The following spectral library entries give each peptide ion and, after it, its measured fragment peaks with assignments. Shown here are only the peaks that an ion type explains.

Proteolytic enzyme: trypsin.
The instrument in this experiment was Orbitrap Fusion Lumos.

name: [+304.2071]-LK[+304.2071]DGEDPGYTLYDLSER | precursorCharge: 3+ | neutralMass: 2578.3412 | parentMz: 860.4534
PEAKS
175.118[9] = y1
305.214[6] = whole tag
418.298[12] = b1
425.804[5] = b2 2+
483.317[30] = b3 2+
504.276[37] = y4
576.347[7] = b5 2+
619.301[6] = y5
633.862[73] = b6 2+
710.899[5] = b8 2+
782.364[8] = y6
792.426[5] = b9 2+
833.950[4] = b10-H2O 2+
842.954[7] = b10 2+
854.779[4] = precursor-NH3 3+
895.453[8] = y7
996.494[8] = y8
1038.541[7] = b13 2+
1295.621[7] = y11-H2O
1313.634[100] = y11
1614.720[16] = y14
//
Reliability: high

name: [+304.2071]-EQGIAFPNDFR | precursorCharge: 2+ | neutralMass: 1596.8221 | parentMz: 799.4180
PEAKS
175.119[7] = y1
305.161[4] = y2-NH3
305.214[4] = whole tag
322.187[100] = y2
327.129[7] = int PND
406.262[3] = a1
434.257[15] = b1
437.213[2] = y3
474.196[4] = int FPND
534.229[3] = y4-NH3
562.314[8] = b2
619.337[12] = b3
631.282[10] = y5-NH3
648.308[14] = y5
704.424[7] = a4
732.420[18] = b4
790.905[5] = precursor-NH3 2+
795.375[7] = y6
803.458[27] = b5
866.415[10] = y7
922.531[5] = a6
950.526[23] = b6
979.496[3] = y8
1036.517[11] = y9
1147.550[4] = y10-NH3
1164.578[14] = y10
1276.649[15] = b9
//
Reliability: high

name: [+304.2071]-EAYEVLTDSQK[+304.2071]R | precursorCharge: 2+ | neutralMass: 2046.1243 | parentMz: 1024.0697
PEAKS
434.257[28] = b1
505.294[22] = b2
668.356[25] = b3
797.397[24] = b4
822.511[100] = y4
896.474[19] = b5
1009.556[19] = b6
1015.058[31] = precursor-H2O 2+
1151.676[21] = y7
1225.627[32] = b8
1250.740[25] = y8
1613.899[23] = y11
//
Reliability: high

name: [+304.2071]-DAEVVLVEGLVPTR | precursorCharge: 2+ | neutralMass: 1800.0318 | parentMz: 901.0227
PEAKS
175.118[15] = y1
305.214[9] = whole tag
356.192[36] = y3-NH3
373.219[45] = y3
420.240[76] = b1
491.281[11] = b2
620.320[57] = b3
642.391[78] = y6
719.389[40] = b4
771.431[18] = y7
818.458[64] = b5
870.505[26] = y8
892.012[21] = precursor-H2O 2+
931.536[37] = b6
983.587[29] = y9
1030.608[15] = b7
1082.653[32] = y10
1159.656[14] = b8
1181.725[36] = y11
1216.667[19] = b9
1292.757[9] = y12-H2O
1310.772[14] = y12
1329.756[16] = b10
1381.799[100] = y13
//
Reliability: high

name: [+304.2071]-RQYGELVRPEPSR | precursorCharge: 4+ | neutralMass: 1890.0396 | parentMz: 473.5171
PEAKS
136.076[26] = immonium Y
175.119[52] = y1
231.162[12] = b1 2+
293.153[8] = y5 2+
305.215[13] = whole tag
342.177[19] = y3-NH3
359.204[71] = y3
436.257[24] = b8 3+
469.754[77] = b5 2+
477.279[48] = y8 2+
526.296[65] = b6 2+
570.311[67] = y10 2+
585.299[100] = y5
645.366[24] = b8-NH3 2+
651.842[24] = y11 2+
707.360[27] = y12-NH3 2+
715.871[26] = y12 2+
724.373[15] = y6-NH3
//
Reliability: high

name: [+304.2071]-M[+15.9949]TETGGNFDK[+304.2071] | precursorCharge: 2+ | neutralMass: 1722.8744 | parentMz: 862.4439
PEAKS
305.215[4] = whole tag
451.320[18] = y1
452.250[4] = b1
566.346[5] = y2
618.341[5] = b3-CH4SO
682.340[4] = b3
713.413[4] = y3
719.389[3] = b4-CH4SO
830.444[100] = precursor-CH4SO 2+
853.436[4] = precursor-H2O 2+
884.480[3] = y5
941.499[8] = y6
947.475[4] = b7-CH4SO
1042.545[7] = y7
1171.588[7] = y8
1209.567[11] = b9-CH4SO
1272.640[5] = y9
1273.566[5] = b9
//
Reliability: high